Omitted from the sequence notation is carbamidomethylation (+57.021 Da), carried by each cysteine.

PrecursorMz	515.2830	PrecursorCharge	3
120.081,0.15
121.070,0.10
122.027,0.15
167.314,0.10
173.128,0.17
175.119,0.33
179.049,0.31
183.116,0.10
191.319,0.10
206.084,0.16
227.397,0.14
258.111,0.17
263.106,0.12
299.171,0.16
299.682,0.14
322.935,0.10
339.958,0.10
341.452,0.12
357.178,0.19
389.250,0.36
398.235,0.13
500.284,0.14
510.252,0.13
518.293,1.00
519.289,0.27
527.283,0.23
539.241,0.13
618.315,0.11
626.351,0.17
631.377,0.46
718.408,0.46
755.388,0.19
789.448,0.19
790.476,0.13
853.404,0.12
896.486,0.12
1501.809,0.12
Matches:
1. LGVQEVEASIETLR | 0.98
Molecular formula: C66H114N18O24
Theoretical neutral mass: 1542.8253 Da
Precursor mass error: +1.2 ppm
Intensity explained: 54%
Backbone bonds with an ion: 9 of 13
Source protein: Methionine synthase (metH, P13009)
Marked peaks: y1 = 175.119, internal VQE = 357.178, y3 = 389.250, b4 = 398.235, y4-H2O = 500.284, b5-NH3 = 510.252, y4 = 518.293, b5 = 527.283, b6 = 626.351, y5 = 631.377, y6 = 718.408, b7 = 755.388, y7 = 789.448

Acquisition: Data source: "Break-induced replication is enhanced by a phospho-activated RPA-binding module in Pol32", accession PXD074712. Species listed for the study: Escherichia coli and Saccharomyces cerevisiae. Experimental condition: material: recombinant Trx-Pol32 RBM (aa 248-264) fusion protein expressed in E. coli; treatment: in vitro kinase reaction with TAP-tagged Rim11. Digestion was done with trypsin. How were the spectra acquired? On Orbitrap Exploris 480, using HCD.